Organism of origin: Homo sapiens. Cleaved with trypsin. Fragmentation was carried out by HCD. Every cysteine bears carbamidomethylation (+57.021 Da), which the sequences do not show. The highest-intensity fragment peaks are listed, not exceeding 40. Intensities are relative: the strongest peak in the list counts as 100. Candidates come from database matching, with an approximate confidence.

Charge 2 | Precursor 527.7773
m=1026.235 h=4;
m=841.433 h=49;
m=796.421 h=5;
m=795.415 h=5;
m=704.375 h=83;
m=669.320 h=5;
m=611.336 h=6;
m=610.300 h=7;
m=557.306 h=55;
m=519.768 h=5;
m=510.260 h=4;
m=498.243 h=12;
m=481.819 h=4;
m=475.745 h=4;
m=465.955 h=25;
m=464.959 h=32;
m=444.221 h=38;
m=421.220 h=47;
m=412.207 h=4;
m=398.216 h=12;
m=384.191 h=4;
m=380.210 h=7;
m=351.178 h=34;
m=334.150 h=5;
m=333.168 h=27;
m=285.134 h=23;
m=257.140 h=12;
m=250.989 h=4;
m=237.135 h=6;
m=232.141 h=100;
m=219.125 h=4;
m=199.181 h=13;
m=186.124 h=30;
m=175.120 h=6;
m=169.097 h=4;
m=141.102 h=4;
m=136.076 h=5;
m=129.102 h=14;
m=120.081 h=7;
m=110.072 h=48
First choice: NVHFLPDGR (0.99)
Modifications: none | Chemical formula: C47H71N15O13 | Monoisotopic mass: 1053.5356 Da | Precursor error: +4.2 ppm | Intensity explained: 78% | Bonds covered: 6 of 8 | Species: Homo sapiens | Neutral mass: 1053.540 Da | Order not fixed by the main ion series: N1-V2, P6-D7
Assigned peaks: imm H at 110.07, imm F at 120.08, y1 at 175.12, a2 at 186.12, y2 at 232.14, int VH at 237.14, int HF-CO at 257.14, int HF at 285.13, b3-H2O at 333.17, b3-NH3 at 334.15, b3 at 351.18, b7++ at 412.21, y7++ at 421.22, y4 at 444.22, b4 at 498.24, y5 at 557.31, b5 at 611.34, y6 at 704.38, y7 at 841.43